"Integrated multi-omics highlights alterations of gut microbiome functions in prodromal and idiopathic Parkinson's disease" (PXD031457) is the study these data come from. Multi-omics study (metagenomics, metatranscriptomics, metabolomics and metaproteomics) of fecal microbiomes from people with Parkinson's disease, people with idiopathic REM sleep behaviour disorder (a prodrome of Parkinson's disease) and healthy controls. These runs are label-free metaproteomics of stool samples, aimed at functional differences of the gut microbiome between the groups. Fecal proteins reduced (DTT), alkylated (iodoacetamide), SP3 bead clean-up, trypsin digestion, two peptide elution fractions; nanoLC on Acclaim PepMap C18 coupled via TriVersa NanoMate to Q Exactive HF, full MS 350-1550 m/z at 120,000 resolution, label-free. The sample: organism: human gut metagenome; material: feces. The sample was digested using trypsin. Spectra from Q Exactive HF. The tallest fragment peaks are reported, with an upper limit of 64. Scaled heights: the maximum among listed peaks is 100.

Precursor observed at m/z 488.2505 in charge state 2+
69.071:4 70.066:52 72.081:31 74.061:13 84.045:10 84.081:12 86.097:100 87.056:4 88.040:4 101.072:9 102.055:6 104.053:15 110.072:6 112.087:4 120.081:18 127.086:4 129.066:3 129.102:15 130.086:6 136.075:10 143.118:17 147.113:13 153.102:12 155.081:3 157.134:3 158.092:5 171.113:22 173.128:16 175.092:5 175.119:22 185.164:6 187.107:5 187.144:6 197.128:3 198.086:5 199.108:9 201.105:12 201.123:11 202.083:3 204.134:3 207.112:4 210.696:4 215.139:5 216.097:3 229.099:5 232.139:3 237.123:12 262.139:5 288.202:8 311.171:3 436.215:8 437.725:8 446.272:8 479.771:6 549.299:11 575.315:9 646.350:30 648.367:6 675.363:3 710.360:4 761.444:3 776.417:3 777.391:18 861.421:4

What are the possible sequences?
#1 TPMAESIAR | 99%

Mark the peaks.
175.119: y1, 446.272: y4, 575.315: y5, 646.350: y6, 777.391: y7, 437.725: y8²⁺, 199.108: b2, 158.092: y1-NH3, 74.061: a1, 171.113: a2, 173.128: int. SI-CO, 201.105: int. PM-CO, 201.123: int. SI, 229.099: int. PM, 70.066: immonium P, 84.045: immonium E-H2O, 86.097: immonium L/I, 102.055: immonium E, 104.053: immonium M, 112.087: immonium R-NH3

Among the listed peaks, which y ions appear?
y1, y4, y5, y6, y7 and y8.

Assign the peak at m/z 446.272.
m/z 446.272, ion y4, the last 4 residues (SIAR), charge 1+.